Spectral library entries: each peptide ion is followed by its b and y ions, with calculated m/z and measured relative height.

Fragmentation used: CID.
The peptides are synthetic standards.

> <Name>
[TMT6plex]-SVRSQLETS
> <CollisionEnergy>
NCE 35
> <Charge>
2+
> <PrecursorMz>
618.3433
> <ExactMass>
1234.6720
# Mass	Rel. Int.	Ion
515.298	100	b7(2+)
565.822	39	b8(2+)
450.777	9	b6(2+)
394.235	8	b5(2+)
1029.589	8	b7
572.372	7	b3
900.546	5	b6
416.271	4	b2
577.283	4	y5
207.098	3	y2
317.202	3	b1
330.206	3	b4(2+)
460.246	3	y8(2+)
787.462	3	b5
820.416	3	y7
919.484	3	y8
659.404	2	b4
410.712	1	y7(2+)

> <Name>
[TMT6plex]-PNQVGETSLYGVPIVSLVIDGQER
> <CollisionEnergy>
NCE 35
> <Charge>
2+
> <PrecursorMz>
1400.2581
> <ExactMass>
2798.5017
# Mass	Rel. Int.	Ion
1325.742	100	y12
1474.774	84	b12
1228.690	53	y11
489.242	49	y4
1318.684	38	b10
1155.621	33	b9
1375.706	24	b11
1481.832	24	y14
854.457	20	b6
1016.537	20	y9
955.505	19	b7
1042.537	19	b8
1115.605	19	y10
1644.896	16	y15
725.414	11	b5
569.324	10	b3
668.393	10	b4
1783.979	9	b15
1845.012	9	y17
1946.059	9	y18
1684.911	8	b14
816.421	6	y7
1237.150	6	y23(2+)
604.269	5	y5
717.353	5	y6
1180.129	5	y22(2+)
1757.980	5	y16
929.505	4	y8
973.533	4	y18(2+)
1066.565	4	y20(2+)
1424.811	4	y13
441.266	3	b2
822.951	3	y15(2+)
923.009	3	y17(2+)
1038.055	3	y19(2+)
1571.827	3	b13
1871.011	3	b16
1984.095	3	b17
741.420	1	y14(2+)
879.493	1	y16(2+)

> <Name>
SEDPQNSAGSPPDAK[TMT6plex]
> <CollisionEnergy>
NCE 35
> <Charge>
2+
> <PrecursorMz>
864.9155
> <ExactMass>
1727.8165
# Mass	Rel. Int.	Ion
756.445	100	y5
973.386	38	b10
699.365	36	y12(2+)
900.499	22	y7
758.295	16	b7
829.332	13	b8
971.536	11	y8
843.477	10	y6
447.313	7	y2
1058.568	7	y9
376.276	4	y1
659.393	4	y4
671.263	3	b6
886.354	3	b9
1172.611	3	y10
562.340	2	y3
821.400	2	y14(2+)
1282.518	2	b13
1353.555	2	b14
557.220	1	b5

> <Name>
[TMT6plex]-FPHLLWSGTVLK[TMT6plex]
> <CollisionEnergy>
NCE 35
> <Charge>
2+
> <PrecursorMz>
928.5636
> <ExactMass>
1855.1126
# Mass	Rel. Int.	Ion
1480.851	100	b11
1019.609	97	y7
1479.889	74	y11
833.529	73	y6
1132.693	70	y8
837.518	67	b5
377.239	65	b1
376.276	63	y1
724.434	56	b4
740.448	53	y11(2+)
746.497	41	y5
489.360	39	y2
611.350	31	b3
1245.777	28	y9
623.392	27	y9(2+)
1023.598	26	b6
588.428	14	y3
689.476	13	y4
1110.630	11	b7
1367.767	10	b10
1382.836	8	y10
684.387	7	b10(2+)
691.922	6	y10(2+)
1268.699	6	b9
474.291	4	b2
584.329	4	b8(2+)
1167.651	4	b8
512.302	3	b6(2+)
555.819	2	b7(2+)
566.850	2	y8(2+)
634.853	1	b9(2+)

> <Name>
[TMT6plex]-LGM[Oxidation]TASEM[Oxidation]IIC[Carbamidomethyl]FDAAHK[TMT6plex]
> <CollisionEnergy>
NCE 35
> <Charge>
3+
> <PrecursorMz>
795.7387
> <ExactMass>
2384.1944
# Mass	Rel. Int.	Ion
376.276	100	y1
513.335	78	y2
770.436	78	y5
584.372	67	y3
719.396	67	b5
655.409	56	y4
1005.470	56	b16(2+)
1077.535	56	y7
1082.506	56	b8
343.254	33	b1
539.271	33	y7(2+)
648.359	33	b4
917.504	33	y6
935.471	33	b7
1308.674	33	b10
328.208	22	y4(2+)
459.256	22	y6(2+)
652.355	22	y9(2+)
725.873	22	y10(2+)
833.910	22	y12(2+)
869.429	22	y13(2+)
993.470	22	y15(2+)
1021.981	22	y16(2+)
1190.619	22	y8
1195.590	22	b9
547.311	11	b3
595.813	11	y8(2+)
919.953	11	y14(2+)

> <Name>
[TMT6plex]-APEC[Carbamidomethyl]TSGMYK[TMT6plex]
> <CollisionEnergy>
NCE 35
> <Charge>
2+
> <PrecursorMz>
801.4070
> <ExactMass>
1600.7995
# Mass	Rel. Int.	Ion
1301.607	100	y9
301.207	36	b1
1075.511	27	y7
539.339	25	y2
651.307	23	y9(2+)
727.401	20	y4
814.433	19	y5
376.276	16	y1
527.303	15	b3
915.481	15	y6
1226.538	12	b9
1063.475	10	b8
670.380	7	y3
687.333	6	b4
875.413	6	b6
932.435	5	b7
788.381	4	b5
1204.554	3	y8
538.259	2	y7(2+)

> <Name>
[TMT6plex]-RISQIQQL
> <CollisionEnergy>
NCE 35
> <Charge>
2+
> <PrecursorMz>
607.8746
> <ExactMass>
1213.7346
# Mass	Rel. Int.	Ion
542.327	100	b7(2+)
478.298	30	b6(2+)
955.589	23	b6
827.530	14	b5
714.446	8	b4
357.727	6	b4(2+)
414.269	6	b5(2+)
386.271	5	b1
586.387	5	b3
260.160	3	y2
499.355	2	b2
829.478	2	y7
388.219	1	y3
716.394	1	y6
1083.647	1	b7

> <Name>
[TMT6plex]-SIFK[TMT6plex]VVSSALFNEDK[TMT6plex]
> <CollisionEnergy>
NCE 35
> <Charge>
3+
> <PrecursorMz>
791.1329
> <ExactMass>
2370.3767
# Mass	Rel. Int.	Ion
689.429	100	b9(2+)
745.971	85	b10(2+)
734.388	73	y4
376.276	72	y1
998.561	63	b14(2+)
566.878	42	b6(2+)
881.457	42	y5
653.910	38	b8(2+)
819.505	37	b11(2+)
491.303	25	y2
620.345	25	y3
517.344	23	b5(2+)
1239.642	23	y9
610.394	22	b7(2+)
994.541	22	y6
1065.578	18	y7
876.527	17	b12(2+)
669.859	15	y10(2+)
941.048	15	b13(2+)
898.022	13	y12(2+)
719.393	12	y11(2+)
1152.610	12	y8
467.810	10	b4(2+)
971.556	10	y13(2+)
1338.710	10	y10
576.809	7	y8(2+)
1033.681	7	b5
430.286	5	b2
533.293	5	y7(2+)
577.355	5	b3
1028.098	5	y14(2+)
1132.749	5	b6
317.202	3	b1
441.232	3	y5(2+)
934.613	3	b4
1219.781	3	b7
246.155	2	y2(2+)
497.774	2	y6(2+)
1306.813	2	b8
1377.851	2	b9

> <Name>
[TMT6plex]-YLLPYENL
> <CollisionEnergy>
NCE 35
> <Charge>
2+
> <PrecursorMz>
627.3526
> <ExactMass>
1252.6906
# Mass	Rel. Int.	Ion
619.402	100	b3
635.304	46	y5
1008.560	27	b6
879.518	16	b5
506.318	9	b2
246.145	8	y2
1122.603	5	b7
748.388	4	y6
375.187	3	y3
538.251	2	y4
716.454	1	b4

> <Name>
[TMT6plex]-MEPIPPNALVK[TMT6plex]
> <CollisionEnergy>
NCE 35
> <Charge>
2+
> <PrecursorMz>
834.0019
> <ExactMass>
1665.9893
# Mass	Rel. Int.	Ion
967.614	100	y7
490.253	78	b2
700.390	69	b4
376.276	30	y1
361.211	29	b1
1177.751	28	y9
587.306	26	b3
588.428	26	y3
589.379	21	y9(2+)
484.311	18	y7(2+)
475.344	17	y2
797.443	15	b5
659.465	12	y4
870.561	9	y6
773.508	8	y5
1080.698	8	y8
1008.539	5	b7
1079.576	4	b8
540.853	3	y8(2+)
1291.728	3	b10
1306.793	3	y10
1192.660	2	b9

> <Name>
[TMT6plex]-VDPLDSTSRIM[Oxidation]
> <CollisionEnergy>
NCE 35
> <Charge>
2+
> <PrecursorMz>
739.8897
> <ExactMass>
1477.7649
# Mass	Rel. Int.	Ion
444.266	100	b2
1035.514	78	y9
769.429	59	b5
710.350	54	y6
600.825	21	b9(2+)
657.367	13	b10(2+)
329.239	9	b1
1150.541	8	y10
654.402	4	b4
856.461	3	b6
623.318	2	y5
825.377	2	y7
957.509	2	b7
522.270	1	y4
541.318	1	b3
575.774	1	y10(2+)
1044.541	1	b8